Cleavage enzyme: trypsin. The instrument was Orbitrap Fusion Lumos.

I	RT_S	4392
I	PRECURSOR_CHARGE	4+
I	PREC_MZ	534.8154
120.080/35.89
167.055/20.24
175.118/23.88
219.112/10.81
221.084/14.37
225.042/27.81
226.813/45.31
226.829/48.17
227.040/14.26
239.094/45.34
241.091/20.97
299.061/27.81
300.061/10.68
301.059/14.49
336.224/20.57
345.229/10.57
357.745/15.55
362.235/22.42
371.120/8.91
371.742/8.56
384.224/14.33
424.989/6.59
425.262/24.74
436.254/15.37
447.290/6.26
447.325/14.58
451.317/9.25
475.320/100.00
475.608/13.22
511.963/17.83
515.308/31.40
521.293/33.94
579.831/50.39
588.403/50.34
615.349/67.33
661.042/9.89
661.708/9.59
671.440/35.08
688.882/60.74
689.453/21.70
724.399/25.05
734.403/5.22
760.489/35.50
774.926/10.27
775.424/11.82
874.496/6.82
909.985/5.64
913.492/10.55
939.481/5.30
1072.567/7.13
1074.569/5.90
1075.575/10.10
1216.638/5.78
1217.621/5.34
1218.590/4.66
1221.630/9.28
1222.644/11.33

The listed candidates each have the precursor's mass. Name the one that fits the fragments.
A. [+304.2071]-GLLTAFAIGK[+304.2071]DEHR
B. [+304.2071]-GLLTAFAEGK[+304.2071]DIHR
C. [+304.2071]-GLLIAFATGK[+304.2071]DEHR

Choose B, [+304.2071]-GLLTAFAEGK[+304.2071]DIHR. b and y ions matched in the spectrum: 11 for A, 13 for B and 5 for C.

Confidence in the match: firm, 99%
Annotation: b2 = 475.320, y8 2+ = 615.349, y9 2+ = 688.882, y7 2+ = 579.831, b3 = 588.403, F immonium = 120.080, b5 = 760.489, b4-H2O = 671.440, y6 2+ = 515.308, y10 2+ = 724.399, y3 = 425.262, y1 = 175.118, b1 = 362.235, b4 = 689.453, a2 = 447.325, y11 2+ iso1 = 775.424, int(AF) = 219.112, y11 2+ = 774.926, int(EGK[+304.2071]D) = 734.403